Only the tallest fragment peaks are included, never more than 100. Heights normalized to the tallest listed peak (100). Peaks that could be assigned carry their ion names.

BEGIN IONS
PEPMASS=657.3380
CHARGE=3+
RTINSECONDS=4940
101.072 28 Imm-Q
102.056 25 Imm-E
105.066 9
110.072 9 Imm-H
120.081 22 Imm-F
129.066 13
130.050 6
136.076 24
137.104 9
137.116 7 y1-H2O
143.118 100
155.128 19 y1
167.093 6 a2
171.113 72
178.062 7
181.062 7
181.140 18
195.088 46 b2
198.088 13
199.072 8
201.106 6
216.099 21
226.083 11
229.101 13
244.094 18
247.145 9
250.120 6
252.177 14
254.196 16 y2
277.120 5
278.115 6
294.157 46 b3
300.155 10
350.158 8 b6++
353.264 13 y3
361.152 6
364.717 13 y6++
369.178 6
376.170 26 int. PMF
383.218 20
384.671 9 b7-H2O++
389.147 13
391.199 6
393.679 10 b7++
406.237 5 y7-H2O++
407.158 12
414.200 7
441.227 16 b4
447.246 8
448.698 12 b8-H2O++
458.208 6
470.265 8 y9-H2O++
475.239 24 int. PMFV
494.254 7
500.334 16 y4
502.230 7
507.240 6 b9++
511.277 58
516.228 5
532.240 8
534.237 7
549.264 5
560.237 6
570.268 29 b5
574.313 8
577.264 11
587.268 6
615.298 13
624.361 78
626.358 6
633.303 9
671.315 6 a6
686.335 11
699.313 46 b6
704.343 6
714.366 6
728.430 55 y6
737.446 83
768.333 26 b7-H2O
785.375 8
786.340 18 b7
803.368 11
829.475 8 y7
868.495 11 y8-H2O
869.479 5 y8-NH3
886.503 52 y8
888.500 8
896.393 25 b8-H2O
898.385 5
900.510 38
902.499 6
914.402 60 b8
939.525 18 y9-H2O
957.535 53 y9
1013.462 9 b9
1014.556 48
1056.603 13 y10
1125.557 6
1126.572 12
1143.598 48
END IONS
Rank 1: GHVFEESQVAGTPMFVVK[+8.0142] - 99%
Formula: C83[13C]6H136N20[15N]2O26S | Monoisotopic mass: 1968.9859 Da | Precursor error: +3.2 ppm | Matched intensity: 45% | Cleavages seen: 15 of 17 | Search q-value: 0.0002 | Protein match: Elongation factor 2 (EEF2, P13639) | Location: 768-785 | Neutral mass: 1968.992 Da | Order not fixed by the main ion series: G1-H2, P13-M14

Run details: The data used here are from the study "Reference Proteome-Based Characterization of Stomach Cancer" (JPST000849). This one is from Homo sapiens. Gastric cancer cell lysates mixed with a heavy SILAC-labelled reference proteome, digested, peptides fractionated, and fractions analysed by LC-MS/MS on a Q Exactive. Conditions of this sample: strain: SNU-16; material: cells; health: stomach cancer; fraction: fraction 6. The digestion used trypsin. Which instrument and fragmentation? Q Exactive and HCD.